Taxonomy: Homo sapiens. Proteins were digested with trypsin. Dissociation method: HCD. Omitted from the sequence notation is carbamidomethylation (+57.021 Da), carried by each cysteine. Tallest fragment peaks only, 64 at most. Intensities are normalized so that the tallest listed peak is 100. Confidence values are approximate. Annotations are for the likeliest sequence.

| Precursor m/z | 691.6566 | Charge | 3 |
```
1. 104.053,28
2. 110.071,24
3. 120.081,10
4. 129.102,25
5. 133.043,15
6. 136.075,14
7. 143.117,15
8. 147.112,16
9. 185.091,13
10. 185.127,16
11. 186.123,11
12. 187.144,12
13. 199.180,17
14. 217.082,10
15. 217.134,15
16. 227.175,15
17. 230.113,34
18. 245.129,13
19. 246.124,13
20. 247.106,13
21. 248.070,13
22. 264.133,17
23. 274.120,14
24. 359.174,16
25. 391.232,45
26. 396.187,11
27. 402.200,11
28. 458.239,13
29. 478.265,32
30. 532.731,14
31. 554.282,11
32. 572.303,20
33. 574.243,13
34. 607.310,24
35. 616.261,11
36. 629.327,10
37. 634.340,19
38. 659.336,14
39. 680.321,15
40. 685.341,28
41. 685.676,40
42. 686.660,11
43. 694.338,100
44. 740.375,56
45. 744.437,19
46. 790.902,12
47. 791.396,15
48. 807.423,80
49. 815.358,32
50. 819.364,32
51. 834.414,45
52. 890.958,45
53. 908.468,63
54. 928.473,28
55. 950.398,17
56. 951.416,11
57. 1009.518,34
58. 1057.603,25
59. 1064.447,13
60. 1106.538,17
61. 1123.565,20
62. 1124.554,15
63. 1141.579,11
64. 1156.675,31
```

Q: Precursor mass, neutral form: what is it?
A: Computed: 2071.948 Da. Method: (m/z − 1.00728) × 3.

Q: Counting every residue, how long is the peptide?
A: Length: 19 residues.

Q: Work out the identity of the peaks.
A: imm M 104.05 | imm F 120.08 | y1-H2O 129.10 | imm C(cam) 133.04 | y1 147.11 | internal SP 185.09 | internal GK 186.12 | b2 217.08 | internal PF-CO 217.13 | b5++ 230.11 | internal PF 245.13 | internal SC 248.07 | y3 391.23 | b4 402.20 | y4 478.27 | b10++ 532.73 | b6 572.30 | b11-H2O++ 574.24 | y5 607.31 | b7 659.34 | y6 694.34 | y7 807.42 | b8 819.36 | y8 908.47 | b9 950.40 | y9 1009.52 | b10 1064.45 | y10-NH3 1106.54 | y10 1123.57

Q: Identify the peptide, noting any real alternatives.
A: TN[+0.9840]GKGISCMNTTLSESPFK - very strong, 99%

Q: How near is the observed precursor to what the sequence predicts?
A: Referenced to the computed m/z of 691.6591, the error is -3.6 ppm.